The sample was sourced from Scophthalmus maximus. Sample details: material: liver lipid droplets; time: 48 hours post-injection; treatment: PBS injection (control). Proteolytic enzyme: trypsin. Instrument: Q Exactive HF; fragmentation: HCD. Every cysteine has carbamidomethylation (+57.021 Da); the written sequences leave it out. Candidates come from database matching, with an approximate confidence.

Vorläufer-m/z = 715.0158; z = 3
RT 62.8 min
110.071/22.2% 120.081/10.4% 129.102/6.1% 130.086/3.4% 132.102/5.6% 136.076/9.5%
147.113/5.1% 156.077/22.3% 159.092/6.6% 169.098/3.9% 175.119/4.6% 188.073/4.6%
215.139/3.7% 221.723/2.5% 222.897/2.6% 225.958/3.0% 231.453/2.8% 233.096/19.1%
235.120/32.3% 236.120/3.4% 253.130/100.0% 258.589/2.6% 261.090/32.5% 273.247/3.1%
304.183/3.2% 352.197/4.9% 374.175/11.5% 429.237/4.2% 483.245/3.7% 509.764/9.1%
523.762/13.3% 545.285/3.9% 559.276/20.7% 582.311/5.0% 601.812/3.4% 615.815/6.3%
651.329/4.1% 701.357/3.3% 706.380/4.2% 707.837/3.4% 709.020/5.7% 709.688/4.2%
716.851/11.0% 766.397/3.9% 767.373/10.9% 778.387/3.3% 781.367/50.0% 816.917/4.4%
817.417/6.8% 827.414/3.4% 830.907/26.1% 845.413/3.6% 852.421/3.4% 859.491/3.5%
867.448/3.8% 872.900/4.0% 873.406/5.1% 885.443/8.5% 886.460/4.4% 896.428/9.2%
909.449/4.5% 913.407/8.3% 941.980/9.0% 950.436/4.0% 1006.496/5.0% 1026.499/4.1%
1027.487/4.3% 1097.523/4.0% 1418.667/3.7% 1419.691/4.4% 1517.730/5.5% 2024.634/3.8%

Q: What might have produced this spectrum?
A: MEIVDHALHALSDEVMVPH
Chance of being right: 99%

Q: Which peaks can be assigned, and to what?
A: 156.077: y1, 253.130: y2, 352.197: y3, 483.245: y4, 582.311: y5, 913.407: y8, 1026.499: y9, 1097.523: y10, 778.387: y14²⁺, 885.443: y16²⁺, 941.980: y17²⁺, 1006.496: y18²⁺, 261.090: b2, 374.175: b3, 909.449: b8, 523.762: b9²⁺, 559.276: b10²⁺, 615.815: b11²⁺, 716.851: b13²⁺, 781.367: b14²⁺, 830.907: b15²⁺, 896.428: b16²⁺, 235.120: y2-H2O, 707.837: b13-H2O²⁺, 233.096: a2, 709.020: prec-H2O³⁺, 110.071: imm. H

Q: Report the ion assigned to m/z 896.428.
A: Peak at m/z 896.428, assigned b16²⁺: the first 16 residues (MEIVDHALHALSDEVM), charge 2+.

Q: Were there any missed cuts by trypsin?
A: None.

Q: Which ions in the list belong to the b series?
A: b2, b3, b8, b9, b10, b11, b13, b14, b15 and b16.